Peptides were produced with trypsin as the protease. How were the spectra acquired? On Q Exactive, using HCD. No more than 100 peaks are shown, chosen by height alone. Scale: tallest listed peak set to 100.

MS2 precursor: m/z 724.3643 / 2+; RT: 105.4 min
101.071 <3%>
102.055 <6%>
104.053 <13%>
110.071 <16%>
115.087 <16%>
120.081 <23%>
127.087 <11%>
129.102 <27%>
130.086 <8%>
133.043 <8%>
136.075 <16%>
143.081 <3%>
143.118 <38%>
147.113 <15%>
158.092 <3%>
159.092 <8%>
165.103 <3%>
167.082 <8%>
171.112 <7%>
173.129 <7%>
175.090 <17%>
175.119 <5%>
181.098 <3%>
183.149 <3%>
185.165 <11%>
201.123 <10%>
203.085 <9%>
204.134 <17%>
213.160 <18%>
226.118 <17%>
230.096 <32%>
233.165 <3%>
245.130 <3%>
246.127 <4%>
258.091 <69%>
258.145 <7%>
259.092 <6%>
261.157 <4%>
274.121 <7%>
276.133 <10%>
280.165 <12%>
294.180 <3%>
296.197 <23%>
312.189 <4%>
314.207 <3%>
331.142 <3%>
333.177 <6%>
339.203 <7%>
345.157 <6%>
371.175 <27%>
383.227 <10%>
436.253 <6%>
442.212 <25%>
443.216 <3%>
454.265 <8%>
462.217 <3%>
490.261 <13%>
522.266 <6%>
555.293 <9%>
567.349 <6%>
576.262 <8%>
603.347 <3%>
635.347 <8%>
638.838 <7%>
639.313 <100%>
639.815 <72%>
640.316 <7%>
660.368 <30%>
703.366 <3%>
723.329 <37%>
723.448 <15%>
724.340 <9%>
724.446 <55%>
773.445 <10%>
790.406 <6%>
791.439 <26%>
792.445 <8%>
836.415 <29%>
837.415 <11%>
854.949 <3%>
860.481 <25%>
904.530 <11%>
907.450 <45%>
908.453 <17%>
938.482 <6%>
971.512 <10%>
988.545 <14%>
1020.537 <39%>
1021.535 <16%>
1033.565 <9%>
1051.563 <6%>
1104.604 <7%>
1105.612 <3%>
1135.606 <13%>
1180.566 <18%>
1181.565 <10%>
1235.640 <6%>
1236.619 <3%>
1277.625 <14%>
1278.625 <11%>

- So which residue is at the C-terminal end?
  K, that is, lysine.

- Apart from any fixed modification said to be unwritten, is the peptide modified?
  Affirmative: carbamidomethylation on C4.

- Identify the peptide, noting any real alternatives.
  GIPC[Carbamidomethyl]LAIFNEEGK (99%)

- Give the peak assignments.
  102.055 E immonium, 120.081 F immonium, 129.102 y1-H2O, 130.086 y1-NH3, 133.043 C(cam) immonium, 143.118 a2, 147.113 y1, 171.112 b2, 204.134 y2, 333.177 y3, 345.157 int C[Carbamidomethyl]LA, 371.175 int IPC[Carbamidomethyl], 442.212 int PC[Carbamidomethyl]LA, 443.216 int PC[Carbamidomethyl]LA 13C, 462.217 y4, 555.293 int PC[Carbamidomethyl]LAI, 576.262 y5, 639.313 y11^2+, 639.815 y11^2+ 13C, 640.316 y11^2+ 13C2, 836.415 y7, 837.415 y7 13C, 907.450 y8, 908.453 y8 13C, 1020.537 y9, 1021.535 y9 13C, 1180.566 y10, 1181.565 y10 13C, 1277.625 y11, 1278.625 y11 13C

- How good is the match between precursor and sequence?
  We calculate m/z 724.3661, so the error is -2.5 ppm.

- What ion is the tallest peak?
  The ion observed at m/z 639.313 is y11^2+. It represents the last 11 residues (PCLAIFNEEGK), charge 2+.